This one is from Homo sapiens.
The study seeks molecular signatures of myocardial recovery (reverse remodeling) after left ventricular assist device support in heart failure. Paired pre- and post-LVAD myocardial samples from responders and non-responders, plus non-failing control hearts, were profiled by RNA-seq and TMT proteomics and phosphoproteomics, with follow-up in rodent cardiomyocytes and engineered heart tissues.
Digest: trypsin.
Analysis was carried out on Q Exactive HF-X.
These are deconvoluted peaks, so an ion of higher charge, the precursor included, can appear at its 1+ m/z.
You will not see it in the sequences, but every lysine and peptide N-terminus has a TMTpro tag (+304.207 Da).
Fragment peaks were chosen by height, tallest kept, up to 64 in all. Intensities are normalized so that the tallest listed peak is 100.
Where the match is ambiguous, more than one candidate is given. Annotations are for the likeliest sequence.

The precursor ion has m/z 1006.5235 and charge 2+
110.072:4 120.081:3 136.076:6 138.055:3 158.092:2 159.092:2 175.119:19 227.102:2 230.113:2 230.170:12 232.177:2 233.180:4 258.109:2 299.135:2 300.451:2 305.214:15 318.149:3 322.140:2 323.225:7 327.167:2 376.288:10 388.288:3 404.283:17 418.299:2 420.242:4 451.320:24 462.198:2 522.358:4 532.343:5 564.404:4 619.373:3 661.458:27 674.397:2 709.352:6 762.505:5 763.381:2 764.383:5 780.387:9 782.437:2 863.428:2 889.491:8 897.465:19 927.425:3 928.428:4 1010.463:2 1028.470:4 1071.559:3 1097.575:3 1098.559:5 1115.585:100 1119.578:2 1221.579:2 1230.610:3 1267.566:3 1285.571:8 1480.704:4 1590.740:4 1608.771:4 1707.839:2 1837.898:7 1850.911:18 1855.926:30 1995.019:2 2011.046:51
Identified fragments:
m/z 175.119: y1
m/z 674.397: y5
m/z 889.491: y7
m/z 1115.585: y9
m/z 1230.610: y10
m/z 1480.704: y12
m/z 1608.771: y13
m/z 404.283: b1
m/z 532.343: b2
m/z 619.373: b3
m/z 782.437: b4
m/z 897.465: b5
m/z 158.092: y1-NH3
m/z 1097.575: y9-H2O
m/z 1098.559: y9-NH3
m/z 1590.740: y13-H2O
m/z 376.288: a1
m/z 227.102: internal PE
m/z 136.076: imm. Y
m/z 159.092: imm. W
m/z 305.214: whole tag
Rank 1: VQSYDPETNSWLLR (99%)
Mods: only the fixed ones
Elemental formula: C84[13C]7H139N21[15N]2O28
Intensity explained: 45%
Protein's organism: Homo sapiens
Neutral mass: 2011.032 Da
Order not shown by the fragments: P6-E7, T8-N9, S10-L13